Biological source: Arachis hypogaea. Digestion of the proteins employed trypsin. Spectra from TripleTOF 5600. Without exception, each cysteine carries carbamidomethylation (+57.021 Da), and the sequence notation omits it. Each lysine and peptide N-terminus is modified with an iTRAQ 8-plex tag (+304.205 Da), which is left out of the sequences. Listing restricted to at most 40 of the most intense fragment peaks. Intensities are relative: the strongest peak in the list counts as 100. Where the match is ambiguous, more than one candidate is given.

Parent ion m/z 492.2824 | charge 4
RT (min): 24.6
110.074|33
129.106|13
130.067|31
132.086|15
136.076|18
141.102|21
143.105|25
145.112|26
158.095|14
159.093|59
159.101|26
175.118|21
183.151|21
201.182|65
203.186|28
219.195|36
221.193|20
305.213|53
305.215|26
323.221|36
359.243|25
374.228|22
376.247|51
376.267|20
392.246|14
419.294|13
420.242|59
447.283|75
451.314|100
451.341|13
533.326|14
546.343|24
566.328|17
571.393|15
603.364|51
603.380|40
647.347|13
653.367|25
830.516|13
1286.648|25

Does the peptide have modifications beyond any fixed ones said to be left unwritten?
The answer is no.

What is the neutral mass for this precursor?
Using (m/z − 1.00728) × 4, the mass is 1965.100 Da.

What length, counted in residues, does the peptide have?
13 residues in total.

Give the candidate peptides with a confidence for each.
AAVGVQPLSWSDK
Confidence: 99%

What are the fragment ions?
y(1) 451.31 | y(3) 653.37 | b(1) 376.25 | b(2) 447.28 | b(3) 546.34 | b(4) 603.38 | b(6) 830.52 | a(2) 419.29 | immonium W 159.09 | whole tag 305.21

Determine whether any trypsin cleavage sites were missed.
No missed sites.

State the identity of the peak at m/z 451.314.
mz=451.314; ion=y(1); description=the last residue (K), charge 1+